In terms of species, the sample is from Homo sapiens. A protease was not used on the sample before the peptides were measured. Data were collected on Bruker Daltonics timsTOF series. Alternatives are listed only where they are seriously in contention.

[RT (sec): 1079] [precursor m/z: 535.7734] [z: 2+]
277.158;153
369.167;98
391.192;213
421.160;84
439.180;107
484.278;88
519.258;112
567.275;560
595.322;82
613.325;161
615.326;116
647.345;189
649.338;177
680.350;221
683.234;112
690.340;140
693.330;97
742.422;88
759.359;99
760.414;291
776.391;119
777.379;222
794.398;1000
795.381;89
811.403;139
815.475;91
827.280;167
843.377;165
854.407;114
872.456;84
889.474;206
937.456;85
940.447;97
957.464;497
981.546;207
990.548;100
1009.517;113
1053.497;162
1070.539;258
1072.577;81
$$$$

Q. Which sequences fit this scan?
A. LYNIKQEY
Posterior probability: 99%
Lower-ranked matches: none

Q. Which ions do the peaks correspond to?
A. b2 = 277.158; b3 = 391.192; y3 = 439.180; internal-NIKQ = 484.278; y4 = 567.275; y5 = 680.350; b6-H2O = 742.422; y6-H2O = 776.391; y6-NH3 = 777.379; y6 = 794.398; b7-NH3 = 872.456; b7 = 889.474; y7-NH3 = 940.447; y7 = 957.464; precursor = 1070.539

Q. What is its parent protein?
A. Akirin-2 (AKIRIN2, Q53H80), residues 82 to 89.

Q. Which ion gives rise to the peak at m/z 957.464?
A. Peak at m/z 957.464, assigned y7: the last 7 residues (YNIKQEY), charge 1+.

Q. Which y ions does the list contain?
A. y3, y4, y5, y6 and y7.